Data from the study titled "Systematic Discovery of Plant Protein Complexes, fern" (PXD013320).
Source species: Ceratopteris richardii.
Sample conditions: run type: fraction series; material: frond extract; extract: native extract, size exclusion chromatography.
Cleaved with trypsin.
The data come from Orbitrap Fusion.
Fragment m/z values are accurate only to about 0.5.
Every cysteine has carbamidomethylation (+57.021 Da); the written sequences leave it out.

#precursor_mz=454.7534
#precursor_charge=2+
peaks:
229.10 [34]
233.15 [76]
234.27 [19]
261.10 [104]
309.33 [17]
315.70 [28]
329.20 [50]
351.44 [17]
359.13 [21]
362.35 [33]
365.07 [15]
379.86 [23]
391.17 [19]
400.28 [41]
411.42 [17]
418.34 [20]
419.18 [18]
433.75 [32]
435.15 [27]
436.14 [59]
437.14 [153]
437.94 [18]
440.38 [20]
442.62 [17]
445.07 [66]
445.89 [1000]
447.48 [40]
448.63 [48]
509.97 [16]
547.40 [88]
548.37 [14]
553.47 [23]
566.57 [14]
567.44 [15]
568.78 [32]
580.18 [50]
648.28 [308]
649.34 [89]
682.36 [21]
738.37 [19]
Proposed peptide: LFTFAGPR - firm
Elemental formula: C44H65N11O10
Theoretical neutral mass: 907.4916 Da
Mass error: +0.7 ppm
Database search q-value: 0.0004
Protein: NmrA-like domain-containing protein (KP509_07G004000, A0A8T2UFE5)
Position in protein: 287-294
Neutral mass: 907.492 Da
Order not shown by the fragments: L1-F2, G6-R8
Annotated peaks: 233.15 a2 | 261.10 b2 | 329.20 y3 | 362.35 b3 | 400.28 y4 | 445.89 parent-H2O++ | 547.40 y5 | 548.37 y5 iso1 | 580.18 b5 | 648.28 y6 | 649.34 y6 iso1